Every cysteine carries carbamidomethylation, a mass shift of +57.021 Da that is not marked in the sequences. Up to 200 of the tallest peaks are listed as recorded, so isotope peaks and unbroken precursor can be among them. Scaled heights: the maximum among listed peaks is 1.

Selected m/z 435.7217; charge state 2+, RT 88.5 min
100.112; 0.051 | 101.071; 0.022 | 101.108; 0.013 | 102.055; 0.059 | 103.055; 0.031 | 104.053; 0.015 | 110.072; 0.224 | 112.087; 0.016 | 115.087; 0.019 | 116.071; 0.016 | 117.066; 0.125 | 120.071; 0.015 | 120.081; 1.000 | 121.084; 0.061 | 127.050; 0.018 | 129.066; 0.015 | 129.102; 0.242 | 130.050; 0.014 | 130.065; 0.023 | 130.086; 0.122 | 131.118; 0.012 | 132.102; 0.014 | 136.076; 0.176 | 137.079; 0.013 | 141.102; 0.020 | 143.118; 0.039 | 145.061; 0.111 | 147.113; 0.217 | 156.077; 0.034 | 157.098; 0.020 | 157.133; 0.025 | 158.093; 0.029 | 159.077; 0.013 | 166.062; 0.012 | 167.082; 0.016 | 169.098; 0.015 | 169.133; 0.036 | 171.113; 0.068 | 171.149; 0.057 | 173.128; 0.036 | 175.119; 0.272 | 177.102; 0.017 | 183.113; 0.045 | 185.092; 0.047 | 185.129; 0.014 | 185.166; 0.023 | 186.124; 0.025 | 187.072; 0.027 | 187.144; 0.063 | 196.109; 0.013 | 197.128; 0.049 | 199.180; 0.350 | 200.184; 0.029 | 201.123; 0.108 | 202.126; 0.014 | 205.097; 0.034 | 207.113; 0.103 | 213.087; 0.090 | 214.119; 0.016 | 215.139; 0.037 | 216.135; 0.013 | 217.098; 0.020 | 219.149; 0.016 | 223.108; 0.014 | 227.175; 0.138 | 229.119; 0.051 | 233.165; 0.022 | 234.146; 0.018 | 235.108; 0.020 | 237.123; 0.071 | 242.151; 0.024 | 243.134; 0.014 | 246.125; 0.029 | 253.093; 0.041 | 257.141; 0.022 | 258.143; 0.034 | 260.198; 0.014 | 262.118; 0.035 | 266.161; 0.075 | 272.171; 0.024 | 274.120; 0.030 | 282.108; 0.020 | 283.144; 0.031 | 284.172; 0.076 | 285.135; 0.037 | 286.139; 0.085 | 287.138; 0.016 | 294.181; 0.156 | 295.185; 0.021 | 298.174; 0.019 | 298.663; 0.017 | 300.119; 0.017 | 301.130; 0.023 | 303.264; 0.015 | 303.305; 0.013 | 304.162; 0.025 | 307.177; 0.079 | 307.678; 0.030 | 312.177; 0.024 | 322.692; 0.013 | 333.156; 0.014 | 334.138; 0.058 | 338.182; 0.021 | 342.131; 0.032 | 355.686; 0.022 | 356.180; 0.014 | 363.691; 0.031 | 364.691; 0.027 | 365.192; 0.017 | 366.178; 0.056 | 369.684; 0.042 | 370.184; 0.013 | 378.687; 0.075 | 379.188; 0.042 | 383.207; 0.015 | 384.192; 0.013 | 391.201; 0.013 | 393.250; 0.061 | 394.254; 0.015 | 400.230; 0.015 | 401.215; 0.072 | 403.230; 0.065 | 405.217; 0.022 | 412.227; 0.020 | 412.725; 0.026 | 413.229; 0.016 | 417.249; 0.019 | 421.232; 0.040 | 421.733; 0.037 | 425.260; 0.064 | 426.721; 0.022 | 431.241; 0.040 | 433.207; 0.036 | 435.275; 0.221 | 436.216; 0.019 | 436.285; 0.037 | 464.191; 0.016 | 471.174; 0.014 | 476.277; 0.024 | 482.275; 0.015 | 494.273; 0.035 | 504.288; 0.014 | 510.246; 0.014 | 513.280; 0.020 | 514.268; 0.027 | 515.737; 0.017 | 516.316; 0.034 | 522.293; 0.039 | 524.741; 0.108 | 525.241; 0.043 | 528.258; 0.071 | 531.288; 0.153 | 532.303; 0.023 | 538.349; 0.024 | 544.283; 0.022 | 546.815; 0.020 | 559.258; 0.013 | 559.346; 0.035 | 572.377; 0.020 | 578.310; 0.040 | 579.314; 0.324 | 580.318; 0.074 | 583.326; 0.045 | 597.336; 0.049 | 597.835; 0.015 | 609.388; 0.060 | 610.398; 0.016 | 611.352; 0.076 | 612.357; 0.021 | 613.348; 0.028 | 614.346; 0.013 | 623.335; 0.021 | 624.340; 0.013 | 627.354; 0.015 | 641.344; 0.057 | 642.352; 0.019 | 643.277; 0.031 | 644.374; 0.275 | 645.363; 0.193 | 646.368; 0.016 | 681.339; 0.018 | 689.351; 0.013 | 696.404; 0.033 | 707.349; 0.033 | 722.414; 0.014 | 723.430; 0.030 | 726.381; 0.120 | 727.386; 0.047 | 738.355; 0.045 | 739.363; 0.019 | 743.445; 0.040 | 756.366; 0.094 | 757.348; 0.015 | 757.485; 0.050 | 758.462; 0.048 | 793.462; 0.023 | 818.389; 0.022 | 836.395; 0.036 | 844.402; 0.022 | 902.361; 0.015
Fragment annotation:
Imm-F: 120.081
y5+: 579.314
y1-H2O+: 129.102
y1+: 147.113
y2+: 294.181
a2+: 117.066
y1-NH3+: 130.086
y6+: 726.381
b2+: 145.061
internal GEV: 286.139
y5+ 13C: 580.318
Imm-F 13C: 121.084
y3+: 393.250
Imm-E: 102.055
internal FGE: 334.138
y6+ 13C: 727.386
y4+: 522.293
internal FGEV: 433.207
y6++: 363.691
b3-H2O+: 274.120
precursor-H2O++: 426.721
y2+ 13C: 295.185
b2-H2O+: 127.050
y3+ 13C: 394.254
Imm-K: 101.108
Possible identities: {"GSFGEVFK": 0.99}
Modified residues: none
Elemental formula: C41H59N9O12
Calculated monoisotopic mass: 869.4283 Da
Precursor error: +0.6 ppm
Matched intensity: 30%
Bond coverage: 6 of 7
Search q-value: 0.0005
Observed mass: 869.429 Da
Stretches of unproven order: G1-S2

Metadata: The sample under study is from Homo sapiens. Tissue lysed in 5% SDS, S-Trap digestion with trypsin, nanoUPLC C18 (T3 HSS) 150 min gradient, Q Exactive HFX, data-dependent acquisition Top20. Sample conditions: material: brain tissue; clinical group: idiopathic Parkinson's disease. The digesting enzyme was trypsin. Ion dissociation was performed by HCD.